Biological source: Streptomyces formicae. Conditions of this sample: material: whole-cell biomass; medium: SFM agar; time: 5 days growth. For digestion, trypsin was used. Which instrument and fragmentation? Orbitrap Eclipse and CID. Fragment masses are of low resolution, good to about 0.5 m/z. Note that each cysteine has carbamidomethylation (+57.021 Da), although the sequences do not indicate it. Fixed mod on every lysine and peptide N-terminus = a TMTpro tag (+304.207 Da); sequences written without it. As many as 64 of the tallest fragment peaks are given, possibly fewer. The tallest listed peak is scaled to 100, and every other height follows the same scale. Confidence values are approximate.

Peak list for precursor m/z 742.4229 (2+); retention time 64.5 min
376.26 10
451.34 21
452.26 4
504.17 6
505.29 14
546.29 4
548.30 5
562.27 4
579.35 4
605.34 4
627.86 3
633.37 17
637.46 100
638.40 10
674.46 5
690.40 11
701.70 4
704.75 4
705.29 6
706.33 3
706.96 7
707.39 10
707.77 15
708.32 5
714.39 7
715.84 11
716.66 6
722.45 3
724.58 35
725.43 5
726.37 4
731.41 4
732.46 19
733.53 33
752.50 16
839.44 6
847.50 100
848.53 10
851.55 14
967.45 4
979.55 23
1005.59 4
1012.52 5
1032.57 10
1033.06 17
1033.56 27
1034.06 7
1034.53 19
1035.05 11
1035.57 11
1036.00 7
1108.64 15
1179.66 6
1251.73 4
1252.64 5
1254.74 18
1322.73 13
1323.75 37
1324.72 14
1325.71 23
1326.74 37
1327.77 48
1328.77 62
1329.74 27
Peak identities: y1 +K (451.34); y2 +W (637.46); y3 +D (752.50); y4 +V (851.55); y6 +GA (979.55); y7 +E (1108.64); b1 +A (376.26); b2 +E (505.29); b3 +G (562.27); b4 +A (633.37); b5 +V (732.46); b6 +D (847.50); b7 +W (1033.56); b5-H2O (714.39); a4 (605.34); a7 (1005.59); precursor-H2O++ (733.53); y1 isotope (452.26); y2 isotope (638.40); b6 isotope (848.53)
Best match: AEGAVDWK - 0.99
Formula: C55[13C]14H108N12[15N]4O19
Explained intensity: 45%
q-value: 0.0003
Species: Streptomyces formicae